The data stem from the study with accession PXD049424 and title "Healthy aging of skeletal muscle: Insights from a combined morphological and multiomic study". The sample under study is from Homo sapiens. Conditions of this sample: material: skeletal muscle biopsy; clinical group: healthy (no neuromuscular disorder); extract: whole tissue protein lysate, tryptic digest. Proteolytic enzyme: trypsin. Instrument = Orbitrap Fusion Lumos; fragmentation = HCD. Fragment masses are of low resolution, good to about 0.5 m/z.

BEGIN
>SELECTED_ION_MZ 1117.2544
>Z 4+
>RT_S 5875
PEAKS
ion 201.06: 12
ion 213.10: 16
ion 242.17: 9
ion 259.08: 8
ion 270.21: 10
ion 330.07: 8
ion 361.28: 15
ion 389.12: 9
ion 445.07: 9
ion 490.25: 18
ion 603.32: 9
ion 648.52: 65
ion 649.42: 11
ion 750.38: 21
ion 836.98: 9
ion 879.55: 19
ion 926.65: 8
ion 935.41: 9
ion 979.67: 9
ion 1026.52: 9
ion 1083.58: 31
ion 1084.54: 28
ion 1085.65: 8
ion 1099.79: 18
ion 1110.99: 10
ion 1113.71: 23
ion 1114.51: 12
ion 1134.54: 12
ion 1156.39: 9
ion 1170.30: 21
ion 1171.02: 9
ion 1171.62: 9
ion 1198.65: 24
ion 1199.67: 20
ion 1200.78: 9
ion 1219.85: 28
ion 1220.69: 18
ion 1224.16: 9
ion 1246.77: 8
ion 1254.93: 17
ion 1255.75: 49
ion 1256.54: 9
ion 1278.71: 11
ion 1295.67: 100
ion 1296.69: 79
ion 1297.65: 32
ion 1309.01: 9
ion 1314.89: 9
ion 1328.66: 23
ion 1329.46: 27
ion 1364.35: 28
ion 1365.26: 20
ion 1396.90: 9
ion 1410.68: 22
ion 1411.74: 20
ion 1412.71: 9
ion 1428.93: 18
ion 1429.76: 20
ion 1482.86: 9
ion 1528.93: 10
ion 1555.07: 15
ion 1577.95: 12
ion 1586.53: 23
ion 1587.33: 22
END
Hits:
  LKPESMYETW(diox)EDDM(ox)DGIHIVAFAEEADPDGFEFLETLK, 0.45
  LKPESM(ox)YETW(diox)EDDMDGIHIVAFAEEADPDGFEFLETLK, 0.25
  LKP(ox)ESMYETW(diox)EDDMDGIHIVAFAEEADPDGFEFLETLK, 0.05
Fragment annotation for the first candidate: 361.28 y3 | 490.25 y4 | 603.32 y5 | 750.38 y6 | 879.55 y7 | 1026.52 y8 | 1083.58 y9 | 1198.65 y10 | 1295.67 y11 | 648.52 y11++ | 1410.68 y12 | 242.17 b2 | 1113.71 b18++ | 1170.30 b19++ | 1219.85 b20++ | 1328.66 b22++ | 1364.35 b23++ | 1428.93 b24++ | 1528.93 b26++ | 1586.53 b27++ | 1254.93 b21++ or y32-H2O+++ | 1199.67 y10 13C | 1296.69 y11 13C | 1411.74 y12 13C